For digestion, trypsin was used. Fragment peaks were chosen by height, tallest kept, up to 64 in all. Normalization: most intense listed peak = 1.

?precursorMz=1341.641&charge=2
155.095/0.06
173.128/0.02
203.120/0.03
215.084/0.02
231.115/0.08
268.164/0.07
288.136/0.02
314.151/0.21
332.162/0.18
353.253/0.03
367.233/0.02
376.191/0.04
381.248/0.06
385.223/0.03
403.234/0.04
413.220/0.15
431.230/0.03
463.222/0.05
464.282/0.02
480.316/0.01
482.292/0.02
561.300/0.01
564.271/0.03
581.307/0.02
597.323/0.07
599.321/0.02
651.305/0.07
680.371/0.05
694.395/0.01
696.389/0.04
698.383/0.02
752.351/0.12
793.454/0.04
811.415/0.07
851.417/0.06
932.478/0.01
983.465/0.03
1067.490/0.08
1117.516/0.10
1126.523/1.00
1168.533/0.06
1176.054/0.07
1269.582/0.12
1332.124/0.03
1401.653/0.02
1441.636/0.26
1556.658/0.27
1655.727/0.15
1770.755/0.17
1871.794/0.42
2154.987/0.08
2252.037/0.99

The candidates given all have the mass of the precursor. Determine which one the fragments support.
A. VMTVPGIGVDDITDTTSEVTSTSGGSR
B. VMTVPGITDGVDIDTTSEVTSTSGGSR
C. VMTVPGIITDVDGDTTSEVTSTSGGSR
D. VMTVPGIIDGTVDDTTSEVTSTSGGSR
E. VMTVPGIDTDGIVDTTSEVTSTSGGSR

It is C, VMTVPGIITDVDGDTTSEVTSTSGGSR. Matched fragment ions of the b and y series: 17 for A, 17 for B, 22 for C, 18 for D and 17 for E.

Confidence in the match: very strong, 99%
Fragment annotation: 1126.523 (y23^2+), 2252.037 (y23), 1871.794 (y19), 1556.658 (y16), 1441.636 (y15), 314.151 (b3-H2O), 332.162 (b3), 1770.755 (y18), 1655.727 (y17), 413.220 (b4-H2O), 752.351 (y8), 1269.582 (y13), 1117.516 (y23-H2O^2+), 231.115 (b2), 1067.490 (y11), 2154.987 (y22), 597.323 (int PGIITD), 1176.054 (y24^2+), 651.305 (y7), 268.164 (int PGI), 381.248 (int PGII), 851.417 (y9), 1168.533 (y12), 680.371 (b7-H2O), 463.222 (y5), 376.191 (y4), 793.454 (b8-H2O), 403.234 (a4), 431.230 (b4), 564.271 (y6), 203.120 (a2), 698.383 (b7), 482.292 (int PGIIT), 367.233 (int VPGI)